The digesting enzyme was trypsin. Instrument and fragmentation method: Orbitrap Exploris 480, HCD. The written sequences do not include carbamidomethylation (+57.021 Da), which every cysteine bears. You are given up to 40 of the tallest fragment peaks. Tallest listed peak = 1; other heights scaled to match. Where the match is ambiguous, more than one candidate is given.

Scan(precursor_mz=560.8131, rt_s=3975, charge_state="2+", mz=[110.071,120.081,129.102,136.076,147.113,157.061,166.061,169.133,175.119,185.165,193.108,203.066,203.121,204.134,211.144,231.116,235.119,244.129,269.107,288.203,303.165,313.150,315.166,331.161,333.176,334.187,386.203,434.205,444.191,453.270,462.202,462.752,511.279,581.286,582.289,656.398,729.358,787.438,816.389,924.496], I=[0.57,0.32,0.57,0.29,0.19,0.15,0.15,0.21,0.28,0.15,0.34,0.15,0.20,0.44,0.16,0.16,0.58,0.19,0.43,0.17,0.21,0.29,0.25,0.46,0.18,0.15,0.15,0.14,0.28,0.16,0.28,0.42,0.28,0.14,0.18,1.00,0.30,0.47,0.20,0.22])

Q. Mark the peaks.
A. {"147.113": "y1+ +K", "204.134": "y2+ +G", "333.176": "y3+ +E", "656.398": "y6+ +PLI", "787.438": "y7+ +M", "924.496": "y8+ +H", "462.752": "y8++", "511.279": "y9++ +P", "334.187": "b3+ +VPH", "129.102": "y1-H2O+", "315.166": "y3-H2O+", "169.133": "a2+", "453.270": "PLIE internal", "110.071": "immonium H"}

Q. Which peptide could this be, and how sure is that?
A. VPHMPLIEGK
Certainty: 99%

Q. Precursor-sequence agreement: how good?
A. The calculated m/z is 560.8128, so the error is +0.5 ppm.

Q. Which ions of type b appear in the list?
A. b3.

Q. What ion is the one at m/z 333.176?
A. Identity of m/z 333.176: y3+ - the last 3 residues (EGK), charge 1+.

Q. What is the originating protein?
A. Protein 4.1 (EPB41L2, A0A3Q1LWK1), residues 590 to 599.